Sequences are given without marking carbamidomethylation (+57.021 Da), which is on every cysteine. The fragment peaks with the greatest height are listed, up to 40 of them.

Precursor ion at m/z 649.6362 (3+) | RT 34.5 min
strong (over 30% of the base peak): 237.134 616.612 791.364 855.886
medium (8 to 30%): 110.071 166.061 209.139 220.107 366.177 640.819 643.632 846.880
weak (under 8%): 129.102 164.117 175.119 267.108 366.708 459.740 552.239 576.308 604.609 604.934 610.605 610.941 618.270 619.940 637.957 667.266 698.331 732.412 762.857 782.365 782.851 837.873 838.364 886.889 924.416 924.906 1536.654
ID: VHEGEDFTNADRGSKER (very high)
Mods: none | Elemental formula: C79H123N27O31 | Calculated mass: 1945.8878 Da | Share of listed intensity explained: 86% | Bonds covered: 10 of 16 | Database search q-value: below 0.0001 | Order not fixed by the main ion series: F7-N9, A10-D11, G13-E16
Peak identities: y15²⁺ at 855.886 | y16³⁺ at 616.612 | b2 at 237.134 | y14²⁺ at 791.364 | y15-H2O²⁺ at 846.880 | b3 at 366.177 | y11²⁺ at 640.819 | a2 at 209.139 | p-H2O³⁺ at 643.632 | imm H at 110.071 | y1 at 175.119 | y12²⁺ at 698.331 | y6²⁺ at 366.708 | int. HE at 267.108 | y13²⁺ at 762.857 | y16²⁺ at 924.416 | y14-NH3²⁺ at 782.851 | y6 at 732.412 | b6 at 667.266 | y14-H2O²⁺ at 782.365 | y5 at 576.308 | y8²⁺ at 459.740 | b16²⁺ at 886.889 | b5 at 552.239

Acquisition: The proteins were cleaved with trypsin. Instrument and fragmentation method: Orbitrap Exploris 480, HCD.